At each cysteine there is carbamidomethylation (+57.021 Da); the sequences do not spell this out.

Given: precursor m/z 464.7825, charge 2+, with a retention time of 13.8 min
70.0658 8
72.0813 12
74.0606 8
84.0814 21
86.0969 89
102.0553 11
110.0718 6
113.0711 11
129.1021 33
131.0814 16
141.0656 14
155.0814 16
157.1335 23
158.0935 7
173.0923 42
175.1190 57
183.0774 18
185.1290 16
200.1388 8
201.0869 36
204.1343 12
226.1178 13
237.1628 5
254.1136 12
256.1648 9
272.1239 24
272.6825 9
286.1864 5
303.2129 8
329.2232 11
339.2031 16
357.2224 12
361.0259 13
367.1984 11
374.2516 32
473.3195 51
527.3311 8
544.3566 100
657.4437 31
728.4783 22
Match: EAALAVAKR [secure, 99%]
Theoretical neutral mass: 927.5502 Da; Explained intensity: 81%; Protein: Dihydrolipoyl dehydrogenase (SAMN04488557_3216, A0A1I7NS93); Location: 453-461; Neutral mass: 927.550 Da
Peak assignments: 72.08: immonium V, 84.08: immonium K-NH3, 86.10: immonium L/I, 102.06: a1, 157.13: int(AL-CO), 158.09: y1-NH3, 173.09: a2, 175.12: y1, 183.08: b2-H2O, 185.13: int(AL), 200.14: int(AK), 201.09: b2, 237.16: y4²⁺, 254.11: b3-H2O, 256.16: int(AAL), 272.12: b3, 272.68: y5²⁺, 286.19: y2-NH3, 303.21: y2, 329.22: y6²⁺, 357.22: y3-NH3, 367.20: b4-H2O, 374.25: y3, 473.32: y4, 527.33: y5-NH3, 544.36: y5, 657.44: y6, 728.48: y7

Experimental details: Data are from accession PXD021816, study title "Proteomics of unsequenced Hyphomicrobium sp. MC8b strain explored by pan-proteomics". Sampled organism(s): Hyphomicrobium sp. MC8b. Experimental condition: strain: MC8b; material: cells; medium: mineral minimal medium; time: exponential phase; genome: PRJEB40967. The proteins were cleaved with trypsin. Run on Q Exactive HF.